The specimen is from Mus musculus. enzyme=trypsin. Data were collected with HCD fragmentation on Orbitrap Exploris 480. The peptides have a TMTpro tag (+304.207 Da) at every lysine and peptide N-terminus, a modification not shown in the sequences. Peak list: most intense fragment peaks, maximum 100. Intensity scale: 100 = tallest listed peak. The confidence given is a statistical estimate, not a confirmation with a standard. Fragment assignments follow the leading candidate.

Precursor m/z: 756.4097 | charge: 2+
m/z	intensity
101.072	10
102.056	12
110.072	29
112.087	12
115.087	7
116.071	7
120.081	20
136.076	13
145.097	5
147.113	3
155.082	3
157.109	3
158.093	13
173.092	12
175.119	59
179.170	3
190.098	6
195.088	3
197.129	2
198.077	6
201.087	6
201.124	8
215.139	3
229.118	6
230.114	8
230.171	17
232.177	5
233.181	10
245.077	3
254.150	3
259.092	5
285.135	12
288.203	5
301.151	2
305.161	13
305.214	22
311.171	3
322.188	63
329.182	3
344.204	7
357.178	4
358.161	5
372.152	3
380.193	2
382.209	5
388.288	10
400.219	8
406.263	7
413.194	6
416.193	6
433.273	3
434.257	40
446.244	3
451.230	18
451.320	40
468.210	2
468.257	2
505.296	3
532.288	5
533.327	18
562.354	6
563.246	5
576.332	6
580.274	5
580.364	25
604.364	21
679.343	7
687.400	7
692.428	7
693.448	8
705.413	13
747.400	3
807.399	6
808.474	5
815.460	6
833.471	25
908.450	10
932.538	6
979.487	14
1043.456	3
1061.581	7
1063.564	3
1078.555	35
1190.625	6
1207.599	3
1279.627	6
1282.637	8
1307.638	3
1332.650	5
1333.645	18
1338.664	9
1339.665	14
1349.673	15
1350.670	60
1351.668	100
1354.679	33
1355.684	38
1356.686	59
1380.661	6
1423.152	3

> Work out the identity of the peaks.
101.072 (immonium Q) | 102.056 (immonium E) | 112.087 (immonium R-NH3) | 120.081 (immonium F) | 157.109 (y1-H2O) | 158.093 (y1-NH3) | 175.119 (y1) | 301.151 (internal ATQ) | 305.161 (y2-NH3) | 305.214 (whole tag) | 311.171 (internal TQV-H2O) | 322.188 (y2) | 329.182 (internal TQV) | 357.178 (internal QVE) | 358.161 (internal VEE) | 400.219 (internal VATQ) | 406.263 (a1) | 434.257 (b1) | 451.230 (y3) | 533.327 (b2) | 563.246 (y4-NH3) | 580.274 (y4) | 604.364 (b3) | 679.343 (y5) | 687.400 (b4-H2O) | 705.413 (b4) | 747.400 (precursor-H2O²⁺) | 807.399 (y6) | 815.460 (b5-H2O) | 833.471 (b5) | 908.450 (y7) | 932.538 (b6) | 979.487 (y8) | 1061.581 (b7) | 1078.555 (y9) | 1190.625 (b8)

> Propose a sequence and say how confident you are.
EVATQVEEFR (secure, 99%)

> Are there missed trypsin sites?
No.

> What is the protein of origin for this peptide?
DNA-directed RNA polymerase, mitochondrial (Polrmt, Q8BKF1), residues 929 to 938.